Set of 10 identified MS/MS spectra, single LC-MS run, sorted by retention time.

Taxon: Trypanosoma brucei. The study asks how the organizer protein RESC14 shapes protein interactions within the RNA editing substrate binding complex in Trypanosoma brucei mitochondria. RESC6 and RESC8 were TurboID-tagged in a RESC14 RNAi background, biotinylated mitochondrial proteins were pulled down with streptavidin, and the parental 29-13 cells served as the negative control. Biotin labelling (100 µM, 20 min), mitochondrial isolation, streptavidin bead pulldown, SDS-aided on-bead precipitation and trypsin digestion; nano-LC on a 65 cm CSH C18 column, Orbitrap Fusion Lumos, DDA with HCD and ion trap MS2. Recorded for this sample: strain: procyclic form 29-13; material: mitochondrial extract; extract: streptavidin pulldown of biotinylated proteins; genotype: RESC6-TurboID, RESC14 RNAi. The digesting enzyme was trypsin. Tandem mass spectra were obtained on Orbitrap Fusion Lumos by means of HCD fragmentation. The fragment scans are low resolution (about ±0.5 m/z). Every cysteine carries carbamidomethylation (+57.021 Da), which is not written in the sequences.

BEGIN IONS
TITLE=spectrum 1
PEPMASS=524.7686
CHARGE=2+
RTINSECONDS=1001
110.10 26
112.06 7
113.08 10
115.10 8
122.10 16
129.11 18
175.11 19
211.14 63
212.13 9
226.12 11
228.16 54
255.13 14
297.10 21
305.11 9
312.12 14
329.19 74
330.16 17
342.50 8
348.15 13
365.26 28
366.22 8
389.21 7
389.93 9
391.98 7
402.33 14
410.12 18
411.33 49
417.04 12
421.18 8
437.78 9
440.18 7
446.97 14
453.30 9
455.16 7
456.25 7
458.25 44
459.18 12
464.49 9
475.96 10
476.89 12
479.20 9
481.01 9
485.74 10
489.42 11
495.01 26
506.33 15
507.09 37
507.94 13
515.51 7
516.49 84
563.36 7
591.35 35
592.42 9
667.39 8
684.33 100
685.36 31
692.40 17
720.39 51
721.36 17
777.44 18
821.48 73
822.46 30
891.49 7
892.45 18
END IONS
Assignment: ARHPEEGPR
Reliability: almost certain
Mods: none
Matched intensity: 60%
Protein's organism: Trypanosoma brucei
Peak assignments: 110.10 immonium H, 175.11 y1, 211.14 b2-NH3, 228.16 b2, 255.13 y2-NH3, 329.19 y3, 348.15 b3-NH3, 365.26 b3, 366.22 b3 13C, 389.21 b7++, 411.33 y7++, 440.18 y4-H2O, 458.25 y4, 459.18 y4 13C, 489.42 y8++, 563.36 a5, 591.35 b5, 592.42 b5 13C, 684.33 y6, 685.36 y6 13C, 692.40 a6, 720.39 b6, 721.36 b6 13C, 777.44 b7, 821.48 y7, 822.46 y7 13C

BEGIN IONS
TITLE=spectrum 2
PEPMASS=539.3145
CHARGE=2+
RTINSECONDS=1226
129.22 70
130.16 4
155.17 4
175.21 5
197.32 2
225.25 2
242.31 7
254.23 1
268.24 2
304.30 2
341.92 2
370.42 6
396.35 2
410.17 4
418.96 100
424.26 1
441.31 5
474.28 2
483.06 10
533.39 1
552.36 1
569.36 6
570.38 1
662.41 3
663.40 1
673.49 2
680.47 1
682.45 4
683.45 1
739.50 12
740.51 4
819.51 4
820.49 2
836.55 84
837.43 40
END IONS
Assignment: LKPGLQHER
Reliability: almost certain
Mods: none
Matched intensity: 74%
Protein's organism: Trypanosoma brucei
Peak assignments: 175.21 y1, 225.25 b2-NH3, 242.31 b2, 370.42 y6++, 396.35 b4, 418.96 y7++, 441.31 y3, 483.06 y8++, 569.36 y4, 570.38 y4 13C, 682.45 y5, 683.45 y5 13C, 739.50 y6, 740.51 y6 13C, 819.51 y7-NH3, 820.49 y7-NH3 13C, 836.55 y7, 837.43 y7 13C

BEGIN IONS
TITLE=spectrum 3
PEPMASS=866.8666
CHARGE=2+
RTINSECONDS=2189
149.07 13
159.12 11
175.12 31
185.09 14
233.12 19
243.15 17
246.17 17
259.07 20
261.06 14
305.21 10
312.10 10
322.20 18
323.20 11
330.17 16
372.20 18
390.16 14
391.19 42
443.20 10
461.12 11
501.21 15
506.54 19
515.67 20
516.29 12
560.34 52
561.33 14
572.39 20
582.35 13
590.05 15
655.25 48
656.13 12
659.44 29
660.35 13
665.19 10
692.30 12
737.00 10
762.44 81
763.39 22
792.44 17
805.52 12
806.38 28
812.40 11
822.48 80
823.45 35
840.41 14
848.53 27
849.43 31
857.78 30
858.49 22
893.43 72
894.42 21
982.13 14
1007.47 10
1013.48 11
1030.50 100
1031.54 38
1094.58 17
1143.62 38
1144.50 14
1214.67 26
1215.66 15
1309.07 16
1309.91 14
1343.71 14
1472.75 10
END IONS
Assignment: EMEEALHSNWDSER
Reliability: almost certain
Mods: none
Matched intensity: 53%
Protein's organism: Trypanosoma brucei
Peak assignments: 159.12 immonium W, 175.12 y1, 233.12 a2, 243.15 b2-H2O, 261.06 b2, 372.20 b3-H2O, 390.16 b3, 391.19 y3, 501.21 b4-H2O, 572.39 b5-H2O or y9++, 590.05 b5, 692.30 y5, 737.00 y12++, 806.38 y6, 822.48 b7-H2O, 823.45 b7-H2O 13C, 840.41 b7, 857.78 precursor-H2O++, 893.43 y7, 894.42 y7 13C, 1013.48 y8-NH3 or a9, 1030.50 y8, 1031.54 y8 13C, 1143.62 y9, 1144.50 y9 13C, 1214.67 y10, 1215.66 y10 13C, 1343.71 y11, 1472.75 y12

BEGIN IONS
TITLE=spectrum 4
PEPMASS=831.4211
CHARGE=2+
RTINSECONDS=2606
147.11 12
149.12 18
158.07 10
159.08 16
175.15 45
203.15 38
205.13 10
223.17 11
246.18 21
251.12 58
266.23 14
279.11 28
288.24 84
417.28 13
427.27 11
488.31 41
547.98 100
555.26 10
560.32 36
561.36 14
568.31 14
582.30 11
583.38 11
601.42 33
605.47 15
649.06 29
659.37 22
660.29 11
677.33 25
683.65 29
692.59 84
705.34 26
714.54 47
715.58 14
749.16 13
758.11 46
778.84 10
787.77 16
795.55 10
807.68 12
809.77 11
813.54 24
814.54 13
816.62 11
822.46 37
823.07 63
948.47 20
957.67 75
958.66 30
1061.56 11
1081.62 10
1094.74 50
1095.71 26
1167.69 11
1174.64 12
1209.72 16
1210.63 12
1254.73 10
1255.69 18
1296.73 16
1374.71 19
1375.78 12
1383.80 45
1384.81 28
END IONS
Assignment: FMSSDHKDLIAELR
Reliability: almost certain
Mods: none
Matched intensity: 68%
Protein's organism: Trypanosoma brucei
Peak assignments: 158.07 y1-NH3, 175.15 y1, 251.12 a2, 279.11 b2, 288.24 y2, 417.28 y3, 488.31 y4, 547.98 y9++, 568.31 b5, 601.42 y5, 605.47 y10++, 649.06 y11++, 677.33 a6, 692.59 y12++, 705.34 b6, 714.54 y6, 715.58 y6 13C, 758.11 y13++, 822.46 precursor-H2O++, 948.47 b8, 957.67 y8, 958.66 y8 13C, 1061.56 b9, 1094.74 y9, 1095.71 y9 13C, 1174.64 b10, 1209.72 y10, 1210.63 y10 13C, 1296.73 y11, 1374.71 b12, 1375.78 b12 13C, 1383.80 y12, 1384.81 y12 13C

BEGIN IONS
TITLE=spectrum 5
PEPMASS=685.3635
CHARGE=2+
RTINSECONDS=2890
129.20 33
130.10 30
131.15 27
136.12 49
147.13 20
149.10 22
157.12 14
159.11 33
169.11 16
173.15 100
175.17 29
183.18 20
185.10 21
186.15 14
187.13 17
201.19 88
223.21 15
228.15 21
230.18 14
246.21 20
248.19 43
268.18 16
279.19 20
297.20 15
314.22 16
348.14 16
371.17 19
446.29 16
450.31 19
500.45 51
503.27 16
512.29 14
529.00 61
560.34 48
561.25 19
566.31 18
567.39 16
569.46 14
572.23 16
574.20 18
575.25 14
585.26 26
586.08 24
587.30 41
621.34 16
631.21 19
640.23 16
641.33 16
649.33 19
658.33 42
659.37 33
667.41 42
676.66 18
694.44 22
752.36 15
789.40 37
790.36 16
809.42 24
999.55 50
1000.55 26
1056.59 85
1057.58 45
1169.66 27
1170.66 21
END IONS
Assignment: SLLGPLMAHSDTK
Reliability: almost certain
Mods: none
Matched intensity: 54%
Protein's organism: Trypanosoma brucei
Peak assignments: 129.20 y1-H2O, 147.13 y1, 173.15 a2, 183.18 b2-H2O, 201.19 b2, 230.18 y2-H2O, 248.19 y2, 314.22 b3, 371.17 b4, 450.31 y4 or b5-H2O, 500.45 y9++, 529.00 y10++, 585.26 y11++, 587.30 y5, 641.33 y6-NH3, 658.33 y6, 676.66 precursor-H2O++, 694.44 b7-H2O, 789.40 y7, 790.36 y7 13C, 999.55 y9, 1000.55 y9 13C, 1056.59 y10, 1057.58 y10 13C, 1169.66 y11, 1170.66 y11 13C

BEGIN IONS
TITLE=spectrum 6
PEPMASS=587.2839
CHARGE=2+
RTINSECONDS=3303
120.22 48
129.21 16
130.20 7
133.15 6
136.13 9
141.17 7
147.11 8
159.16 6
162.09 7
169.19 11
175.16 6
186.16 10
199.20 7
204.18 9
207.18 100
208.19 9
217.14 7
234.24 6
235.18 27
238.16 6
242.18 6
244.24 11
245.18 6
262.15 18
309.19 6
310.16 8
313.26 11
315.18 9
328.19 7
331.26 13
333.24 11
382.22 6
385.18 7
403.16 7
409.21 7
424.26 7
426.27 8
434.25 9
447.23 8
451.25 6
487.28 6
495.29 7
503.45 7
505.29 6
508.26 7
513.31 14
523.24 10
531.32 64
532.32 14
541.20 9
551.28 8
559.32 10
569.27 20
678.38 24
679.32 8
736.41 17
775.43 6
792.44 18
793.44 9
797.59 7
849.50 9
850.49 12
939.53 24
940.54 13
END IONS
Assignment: SFFNFPTEGK
Reliability: almost certain
Mods: none
Matched intensity: 56%
Protein's organism: Trypanosoma brucei
Peak assignments: 120.22 immonium F, 129.21 y1-H2O, 147.11 y1, 186.16 y2-H2O, 204.18 y2, 207.18 a2, 217.14 b2-H2O, 235.18 b2, 315.18 y3-H2O, 333.24 y3, 382.22 b3, 434.25 y4, 513.31 y5-H2O, 531.32 y5, 532.32 y5 13C, 678.38 y6, 679.32 y6 13C, 775.43 y7-NH3, 792.44 y7, 793.44 y7 13C, 939.53 y8, 940.54 y8 13C

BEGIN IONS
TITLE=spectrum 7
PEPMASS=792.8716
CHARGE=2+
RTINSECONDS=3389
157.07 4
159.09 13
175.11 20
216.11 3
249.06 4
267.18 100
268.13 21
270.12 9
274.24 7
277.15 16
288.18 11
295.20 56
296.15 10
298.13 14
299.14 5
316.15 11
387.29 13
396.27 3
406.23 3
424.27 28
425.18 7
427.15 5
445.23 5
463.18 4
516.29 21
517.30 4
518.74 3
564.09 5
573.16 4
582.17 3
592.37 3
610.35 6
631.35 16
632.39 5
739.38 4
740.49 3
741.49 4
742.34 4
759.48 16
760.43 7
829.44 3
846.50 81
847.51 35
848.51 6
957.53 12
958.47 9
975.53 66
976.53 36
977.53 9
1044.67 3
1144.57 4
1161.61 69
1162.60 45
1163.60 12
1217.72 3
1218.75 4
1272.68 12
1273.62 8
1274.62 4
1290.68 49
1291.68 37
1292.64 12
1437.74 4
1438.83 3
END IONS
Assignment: FFEWESQDELVR
Reliability: almost certain
Mods: none
Matched intensity: 81%
Protein's organism: Trypanosoma brucei
Peak assignments: 157.07 y1-H2O, 159.09 immonium W, 175.11 y1, 267.18 a2, 274.24 y2, 277.15 b2-H2O, 295.20 b2, 387.29 y3, 396.27 a3, 406.23 b3-H2O, 424.27 b3, 425.18 b3 13C, 516.29 y4, 517.30 y4 13C, 592.37 b4-H2O, 610.35 b4, 631.35 y5, 632.39 y5 13C, 739.38 b5, 741.49 y6-H2O, 742.34 y6-NH3, 759.48 y6, 760.43 y6 13C, 829.44 y7-NH3, 846.50 y7, 847.51 y7 13C, 957.53 y8-H2O, 975.53 y8, 976.53 y8 13C, 1144.57 y9-NH3, 1161.61 y9, 1162.60 y9 13C, 1272.68 y10-H2O, 1290.68 y10, 1291.68 y10 13C, 1437.74 y11, 1438.83 y11 13C

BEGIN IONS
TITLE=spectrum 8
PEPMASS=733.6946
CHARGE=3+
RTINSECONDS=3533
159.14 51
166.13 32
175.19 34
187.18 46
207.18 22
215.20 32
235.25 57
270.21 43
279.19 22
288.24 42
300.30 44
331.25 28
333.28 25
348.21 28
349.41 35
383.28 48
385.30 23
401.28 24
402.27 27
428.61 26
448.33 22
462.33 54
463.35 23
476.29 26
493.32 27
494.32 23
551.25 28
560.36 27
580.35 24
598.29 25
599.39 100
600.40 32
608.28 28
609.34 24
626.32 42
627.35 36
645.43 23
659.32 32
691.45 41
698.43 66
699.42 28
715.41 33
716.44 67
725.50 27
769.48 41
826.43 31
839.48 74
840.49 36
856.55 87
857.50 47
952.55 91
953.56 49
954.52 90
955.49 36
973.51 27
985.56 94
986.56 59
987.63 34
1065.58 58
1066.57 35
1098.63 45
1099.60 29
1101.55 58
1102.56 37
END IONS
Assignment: GAPHLYDAEFLESAVHWTR
Reliability: almost certain
Mods: none
Matched intensity: 46%
Protein's organism: Trypanosoma brucei
Peak assignments: 159.14 immonium W, 175.19 y1, 385.30 y6++, 448.33 a5, 462.33 y3, 463.35 y3 13C, 476.29 b5, 493.32 y8++, 551.25 b10++, 580.35 b16+++, 599.39 y4, 600.40 y4 13C, 608.28 b11++, 698.43 y5, 699.42 y5 13C, 769.48 y6, 856.55 y7, 857.50 y7 13C, 954.52 b9, 955.49 b9 13C, 985.56 y8, 986.56 y8 13C, 1098.63 y9, 1099.60 y9 13C, 1101.55 b10, 1102.56 b10 13C

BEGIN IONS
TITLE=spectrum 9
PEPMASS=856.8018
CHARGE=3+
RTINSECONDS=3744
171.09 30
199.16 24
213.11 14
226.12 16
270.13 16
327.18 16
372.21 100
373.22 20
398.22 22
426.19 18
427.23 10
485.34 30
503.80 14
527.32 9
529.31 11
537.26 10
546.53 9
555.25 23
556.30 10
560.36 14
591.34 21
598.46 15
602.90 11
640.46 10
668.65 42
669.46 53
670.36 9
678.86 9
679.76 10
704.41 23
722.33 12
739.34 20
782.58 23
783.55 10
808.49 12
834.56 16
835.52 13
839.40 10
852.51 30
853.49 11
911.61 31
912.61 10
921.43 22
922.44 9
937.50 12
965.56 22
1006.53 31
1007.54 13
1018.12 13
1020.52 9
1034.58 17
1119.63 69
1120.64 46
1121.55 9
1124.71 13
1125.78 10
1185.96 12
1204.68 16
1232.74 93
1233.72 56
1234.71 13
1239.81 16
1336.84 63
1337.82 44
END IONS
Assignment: VVAQMPAHGDLIPDGGVEIALLPQK
Reliability: almost certain
Mods: none
Matched intensity: 68%
Protein's organism: Trypanosoma brucei
Peak assignments: 171.09 a2, 199.16 b2, 270.13 b3, 372.21 y3, 373.22 y3 13C, 398.22 b4, 485.34 y4, 503.80 b10++, 529.31 b5, 560.36 b11++, 598.46 y5, 668.65 y13++, 669.46 y6, 670.36 y6 13C, 782.58 y7, 783.55 y7 13C, 834.56 b8, 839.40 y16++, 911.61 y8, 912.61 y8 13C, 1006.53 b10, 1007.54 b10 13C, 1020.52 y20++, 1119.63 b11, 1120.64 b11 13C, 1124.71 y11, 1125.78 y11 13C, 1185.96 y23++, 1232.74 b12, 1233.72 b12 13C, 1239.81 y12, 1336.84 y13, 1337.82 y13 13C

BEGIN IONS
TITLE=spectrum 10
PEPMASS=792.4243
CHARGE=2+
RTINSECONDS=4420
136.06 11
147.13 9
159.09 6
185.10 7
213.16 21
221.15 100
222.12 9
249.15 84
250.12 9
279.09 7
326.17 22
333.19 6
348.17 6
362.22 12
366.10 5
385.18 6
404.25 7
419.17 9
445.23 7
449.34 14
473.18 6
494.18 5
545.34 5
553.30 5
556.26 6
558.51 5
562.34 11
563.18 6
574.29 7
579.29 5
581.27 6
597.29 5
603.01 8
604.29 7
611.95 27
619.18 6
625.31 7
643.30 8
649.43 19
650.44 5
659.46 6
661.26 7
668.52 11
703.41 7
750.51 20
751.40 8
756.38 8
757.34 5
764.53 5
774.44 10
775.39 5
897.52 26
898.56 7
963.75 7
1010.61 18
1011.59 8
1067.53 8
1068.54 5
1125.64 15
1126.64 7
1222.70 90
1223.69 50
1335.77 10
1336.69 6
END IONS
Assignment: TFLPDLFTSLSSQK
Reliability: almost certain
Mods: none
Matched intensity: 68%
Protein's organism: Trypanosoma brucei
Peak assignments: 147.13 y1, 221.15 a2, 249.15 b2, 362.22 y3 or b3, 449.34 y4 or y8++, 545.34 y5-NH3, 556.26 b5-H2O, 562.34 y5, 574.29 b5, 603.01 y11-H2O++, 611.95 y11++, 649.43 y6, 650.44 y6 13C, 659.46 a6, 668.52 y12++, 750.51 y7, 751.40 y7 13C, 897.52 y8, 898.56 y8 13C, 1010.61 y9, 1011.59 y9 13C, 1125.64 y10, 1126.64 y10 13C, 1222.70 y11, 1223.69 y11 13C, 1335.77 y12, 1336.69 y12 13C